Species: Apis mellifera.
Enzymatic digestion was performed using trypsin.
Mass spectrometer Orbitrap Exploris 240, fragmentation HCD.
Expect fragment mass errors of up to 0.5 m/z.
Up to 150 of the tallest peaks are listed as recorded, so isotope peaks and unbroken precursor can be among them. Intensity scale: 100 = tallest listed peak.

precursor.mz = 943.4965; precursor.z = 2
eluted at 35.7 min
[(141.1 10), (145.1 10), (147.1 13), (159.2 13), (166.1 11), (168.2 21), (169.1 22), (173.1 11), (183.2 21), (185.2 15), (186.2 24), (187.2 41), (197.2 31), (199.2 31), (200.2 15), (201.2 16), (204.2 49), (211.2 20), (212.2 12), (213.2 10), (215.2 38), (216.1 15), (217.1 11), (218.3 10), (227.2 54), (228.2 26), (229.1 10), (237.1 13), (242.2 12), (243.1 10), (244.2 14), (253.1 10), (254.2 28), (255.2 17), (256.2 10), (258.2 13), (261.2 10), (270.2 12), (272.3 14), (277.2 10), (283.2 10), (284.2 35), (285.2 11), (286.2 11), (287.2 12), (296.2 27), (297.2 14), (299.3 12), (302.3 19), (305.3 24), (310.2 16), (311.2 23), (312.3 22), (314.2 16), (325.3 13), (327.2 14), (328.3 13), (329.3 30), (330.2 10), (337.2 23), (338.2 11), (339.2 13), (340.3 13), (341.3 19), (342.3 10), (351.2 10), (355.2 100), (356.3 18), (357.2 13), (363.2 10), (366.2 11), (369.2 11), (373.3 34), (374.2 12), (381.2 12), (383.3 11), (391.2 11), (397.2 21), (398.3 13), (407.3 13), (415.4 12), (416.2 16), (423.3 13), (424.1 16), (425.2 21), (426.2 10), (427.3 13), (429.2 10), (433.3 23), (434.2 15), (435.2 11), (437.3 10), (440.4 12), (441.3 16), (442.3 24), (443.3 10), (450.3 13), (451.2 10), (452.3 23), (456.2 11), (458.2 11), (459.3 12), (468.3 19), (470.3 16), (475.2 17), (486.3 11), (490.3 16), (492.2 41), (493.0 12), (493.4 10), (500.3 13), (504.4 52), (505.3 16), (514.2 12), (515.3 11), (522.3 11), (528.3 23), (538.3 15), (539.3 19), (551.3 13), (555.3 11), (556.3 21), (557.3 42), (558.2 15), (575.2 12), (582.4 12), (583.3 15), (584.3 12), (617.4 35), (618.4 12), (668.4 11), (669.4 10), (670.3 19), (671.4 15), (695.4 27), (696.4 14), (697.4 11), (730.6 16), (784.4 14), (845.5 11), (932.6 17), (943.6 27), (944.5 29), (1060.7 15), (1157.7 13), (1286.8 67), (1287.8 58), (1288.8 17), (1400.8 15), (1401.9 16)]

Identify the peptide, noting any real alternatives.
1. ASITLNPEQSDILAQSAK: 0.99

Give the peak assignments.
147.1: y1 | 218.3: y2 | 305.3: y3 | 433.3: y4 | 504.4: y5 | 617.4: y6 | 730.6: y7 | 845.5: y8 | 932.6: y9 | 1060.7: y10 | 1286.8: y12 | 1400.8: y13 | 159.2: b2 | 272.3: b3 | 373.3: b4 | 486.3: b5 | 201.2: y2-NH3 | 287.2: y3-H2O | 415.4: y4-H2O | 141.1: b2-H2O | 254.2: b3-H2O | 355.2: b4-H2O | 468.3: b5-H2O | 582.4: b6-H2O | 583.3: b6-NH3 | 244.2: a3 | 356.3: b4-H2O isotope | 374.2: b4 isotope | 505.3: y5 isotope | 618.4: y6 isotope | 1287.8: y12 isotope | 1401.9: y13 isotope

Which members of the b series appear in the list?
b2, b3, b4 and b5.

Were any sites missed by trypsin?
No missed cleavages.

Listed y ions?
y1, y2, y3, y4, y5, y6, y7, y8, y9, y10, y12 and y13.